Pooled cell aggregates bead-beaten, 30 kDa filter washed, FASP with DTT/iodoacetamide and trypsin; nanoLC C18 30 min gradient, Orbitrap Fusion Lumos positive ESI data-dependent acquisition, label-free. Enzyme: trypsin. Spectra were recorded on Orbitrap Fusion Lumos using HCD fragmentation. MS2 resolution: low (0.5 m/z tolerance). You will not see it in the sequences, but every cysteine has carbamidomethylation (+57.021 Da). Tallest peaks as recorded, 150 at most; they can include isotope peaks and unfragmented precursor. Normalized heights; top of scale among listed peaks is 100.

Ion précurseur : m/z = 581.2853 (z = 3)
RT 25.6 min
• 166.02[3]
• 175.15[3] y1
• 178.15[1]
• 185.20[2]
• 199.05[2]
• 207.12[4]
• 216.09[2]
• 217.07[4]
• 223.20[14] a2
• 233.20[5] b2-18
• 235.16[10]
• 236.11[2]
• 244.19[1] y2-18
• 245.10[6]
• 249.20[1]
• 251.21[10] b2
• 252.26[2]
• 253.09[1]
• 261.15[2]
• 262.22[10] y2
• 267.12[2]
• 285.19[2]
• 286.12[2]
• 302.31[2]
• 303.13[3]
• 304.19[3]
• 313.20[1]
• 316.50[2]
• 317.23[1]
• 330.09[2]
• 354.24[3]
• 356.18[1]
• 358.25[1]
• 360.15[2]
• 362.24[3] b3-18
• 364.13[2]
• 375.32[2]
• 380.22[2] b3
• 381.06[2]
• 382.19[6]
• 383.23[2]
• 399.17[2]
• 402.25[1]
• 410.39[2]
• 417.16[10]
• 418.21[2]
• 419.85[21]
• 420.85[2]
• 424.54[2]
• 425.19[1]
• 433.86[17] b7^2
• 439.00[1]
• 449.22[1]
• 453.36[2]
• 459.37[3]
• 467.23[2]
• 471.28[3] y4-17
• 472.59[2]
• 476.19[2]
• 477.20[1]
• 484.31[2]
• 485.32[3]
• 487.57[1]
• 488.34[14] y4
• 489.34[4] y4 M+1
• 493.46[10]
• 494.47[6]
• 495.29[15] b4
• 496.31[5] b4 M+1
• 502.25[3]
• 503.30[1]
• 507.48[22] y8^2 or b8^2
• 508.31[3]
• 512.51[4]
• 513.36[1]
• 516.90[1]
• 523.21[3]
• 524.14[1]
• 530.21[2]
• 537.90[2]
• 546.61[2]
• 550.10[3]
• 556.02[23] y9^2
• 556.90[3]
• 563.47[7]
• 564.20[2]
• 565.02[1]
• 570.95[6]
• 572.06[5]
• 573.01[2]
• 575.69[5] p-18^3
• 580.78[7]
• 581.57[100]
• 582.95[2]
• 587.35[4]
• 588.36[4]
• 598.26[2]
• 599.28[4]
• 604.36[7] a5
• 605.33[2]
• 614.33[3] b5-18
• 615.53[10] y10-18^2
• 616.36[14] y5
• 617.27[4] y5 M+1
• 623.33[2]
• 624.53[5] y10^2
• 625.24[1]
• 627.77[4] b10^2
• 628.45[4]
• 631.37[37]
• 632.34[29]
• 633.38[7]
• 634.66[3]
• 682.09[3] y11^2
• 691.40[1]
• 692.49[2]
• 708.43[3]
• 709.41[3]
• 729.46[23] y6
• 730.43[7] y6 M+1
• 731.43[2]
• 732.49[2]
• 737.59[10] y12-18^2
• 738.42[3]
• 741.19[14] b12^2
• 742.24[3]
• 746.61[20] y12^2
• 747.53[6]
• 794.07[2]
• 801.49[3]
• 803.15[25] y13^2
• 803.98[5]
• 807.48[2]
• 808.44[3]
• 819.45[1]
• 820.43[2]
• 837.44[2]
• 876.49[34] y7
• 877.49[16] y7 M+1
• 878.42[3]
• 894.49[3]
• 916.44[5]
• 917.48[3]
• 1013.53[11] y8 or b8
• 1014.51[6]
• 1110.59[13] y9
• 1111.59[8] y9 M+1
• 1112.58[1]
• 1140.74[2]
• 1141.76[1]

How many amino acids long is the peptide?
Residues: 14.

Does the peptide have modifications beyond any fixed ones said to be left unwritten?
Negative.

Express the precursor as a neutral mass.
Multiplying (m/z − 1.00728) by 3 gives a neutral mass of 1740.834 Da.

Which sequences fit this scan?
HIEDHPHFIQPESR
Estimated confidence: very strong
Alternatives: none

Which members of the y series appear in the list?
y1, y2, y4, y5, y6, y7, y9, y10, y11, y12 and y13.

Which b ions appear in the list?
b2, b3, b4, b7, b10 and b12.

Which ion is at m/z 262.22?
m/z 262.22 is assigned as y2, that is, the last 2 residues (SR), charge 1+.